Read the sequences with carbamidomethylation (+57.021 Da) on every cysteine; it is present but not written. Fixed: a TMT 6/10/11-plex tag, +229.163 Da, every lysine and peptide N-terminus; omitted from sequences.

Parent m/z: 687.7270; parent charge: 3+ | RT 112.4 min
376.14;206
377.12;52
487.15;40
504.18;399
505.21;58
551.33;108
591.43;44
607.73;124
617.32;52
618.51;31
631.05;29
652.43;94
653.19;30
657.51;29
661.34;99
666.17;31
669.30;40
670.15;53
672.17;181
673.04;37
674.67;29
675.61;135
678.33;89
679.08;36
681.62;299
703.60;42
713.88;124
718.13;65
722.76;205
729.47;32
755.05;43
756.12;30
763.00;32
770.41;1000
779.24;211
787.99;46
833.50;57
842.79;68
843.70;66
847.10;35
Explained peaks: y1 +K (376.14); y2 +Q (504.18); y3 +L (617.32); b9^2+ (551.33); b10^2+ +I (607.73); b11^2+ +E (672.17); b12^2+ +T (722.76); b13^2+ +L (779.24); y2-NH3 (487.15); b12-H2O^2+ (713.88); b6 or b13-H2O^2+ (770.41); parent-H2O^3+ (681.62); y1 M+1 (377.12); y2 M+1 (505.21)
Sequences that fit: {"ASPATIEMAIETLQK": 0.99}
Mods: only the fixed ones
Chemical formula: C85[13C]8H159N19[15N]2O28S
Theoretical neutral mass: 2060.1593 Da
Cleavages seen: 6 of 14
Protein: Transcription factor RFX3 (Rfx3, P48381)
Location: 154-168
Observed mass: 2060.159 Da
Residues the ladder does not order: A1-A9

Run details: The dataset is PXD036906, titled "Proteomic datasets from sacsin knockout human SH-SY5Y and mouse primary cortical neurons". Organism(s): Mus musculus. Digestion was done with trypsin. Precursor fragmentation: CID. Fragments were measured at unit resolution, so match them within 0.5 m/z.